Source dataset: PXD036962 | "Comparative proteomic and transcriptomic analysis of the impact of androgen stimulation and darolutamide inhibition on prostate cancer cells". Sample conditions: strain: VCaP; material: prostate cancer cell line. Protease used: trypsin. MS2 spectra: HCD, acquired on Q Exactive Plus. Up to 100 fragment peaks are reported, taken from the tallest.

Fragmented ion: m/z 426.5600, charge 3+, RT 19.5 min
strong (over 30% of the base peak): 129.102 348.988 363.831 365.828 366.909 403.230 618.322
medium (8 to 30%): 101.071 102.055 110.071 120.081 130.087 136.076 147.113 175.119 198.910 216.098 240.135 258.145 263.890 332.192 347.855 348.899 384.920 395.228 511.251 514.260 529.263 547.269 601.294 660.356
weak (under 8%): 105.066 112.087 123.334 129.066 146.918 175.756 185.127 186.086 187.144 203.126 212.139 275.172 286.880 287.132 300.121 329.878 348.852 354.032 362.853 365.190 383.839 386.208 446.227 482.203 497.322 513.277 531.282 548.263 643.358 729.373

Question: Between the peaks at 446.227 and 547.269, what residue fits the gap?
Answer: The match is threonine (T): gap 101.042, residue mass 101.048.

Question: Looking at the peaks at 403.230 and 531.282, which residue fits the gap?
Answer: The gap comes to 128.052. The residue that fits is glutamine (Q), residue mass 128.059.

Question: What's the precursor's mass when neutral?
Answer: The value is 1276.658 Da, the product of (m/z − 1.00728) and 3.

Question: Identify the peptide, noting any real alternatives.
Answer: KTSETLSQAGQK (0.99)

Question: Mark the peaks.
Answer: immonium Q = 101.07; immonium E = 102.06; y1-H2O = 129.10; y1-NH3 = 130.09; y1 = 147.11; b2-H2O = 212.14; y2-NH3 = 258.15; y2 = 275.17; y3 = 332.19; b7-H2O 2+ = 365.19; y4-NH3 = 386.21; y4 = 403.23; b4 = 446.23; y5-NH3 = 514.26; b5-H2O = 529.26; y5 = 531.28; b5 = 547.27; y6-NH3 = 601.29; y6 = 618.32; b6 = 660.36; b7-H2O = 729.37

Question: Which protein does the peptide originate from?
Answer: Tumor protein D52 (TPD52, P55327), residues 138 to 149.

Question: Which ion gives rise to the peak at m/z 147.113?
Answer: The peak at m/z 147.113 is assigned to y1, which represents the last residue (K), charge 1+.

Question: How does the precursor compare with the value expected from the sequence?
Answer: Referenced to the computed m/z of 426.5614, the error is -3.2 ppm.

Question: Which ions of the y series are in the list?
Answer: y1, y2, y3, y4, y5 and y6.